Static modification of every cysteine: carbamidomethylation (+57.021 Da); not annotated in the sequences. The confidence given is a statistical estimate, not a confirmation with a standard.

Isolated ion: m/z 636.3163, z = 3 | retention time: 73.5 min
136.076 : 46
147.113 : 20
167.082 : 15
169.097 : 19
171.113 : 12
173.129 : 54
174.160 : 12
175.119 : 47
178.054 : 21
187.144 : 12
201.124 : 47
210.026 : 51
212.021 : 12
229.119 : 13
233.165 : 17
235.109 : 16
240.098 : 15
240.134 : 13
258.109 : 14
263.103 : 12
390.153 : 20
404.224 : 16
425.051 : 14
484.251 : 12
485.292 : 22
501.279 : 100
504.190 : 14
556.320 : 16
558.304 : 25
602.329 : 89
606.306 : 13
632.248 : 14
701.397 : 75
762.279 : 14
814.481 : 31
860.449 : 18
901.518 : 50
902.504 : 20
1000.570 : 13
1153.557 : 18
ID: QMFDQEQVSLVTPAASR, 0.99
Molecular formula: C81H131N23O28S; Monoisotopic mass: 1905.9255 Da; Error: +0.8 ppm; Matched intensity: 63%; Backbone bonds with an ion: 7 of 16; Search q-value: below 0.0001; Protein match: Myosin F (BN1205_029490, B9QML2); Location: 1638-1654; Protein's organism: Toxoplasma gondii; Observed mass: 1905.927 Da
Fragment assignments: internal-PA 169.097; internal-SL-28 173.129; y1 175.119; internal-SL 201.124; internal-FD-28 235.109; internal-QE-18 240.098; internal-PAA 240.134; internal-QE 258.109; internal-FD 263.103; b3-17 390.153; y4 404.224; y5-17 484.251; y5 501.279; b4-18 504.190; y6 602.329; b5-18 632.248; y7 701.397; b6-17 762.279; y8 814.481; y9 901.518

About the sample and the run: The sample comes from Toxoplasma gondii RH. Sample conditions: strain: RH; material: tachyzoites (purified from human foreskin fibroblasts); treatment: biotin 160 µM; time: 18 h; medium: D10 medium on human foreskin fibroblasts; extract: streptavidin pull-down of biotinylated proteins, on-bead trypsin digest. Proteolysis was carried out with trypsin. MS/MS acquired on Q Exactive.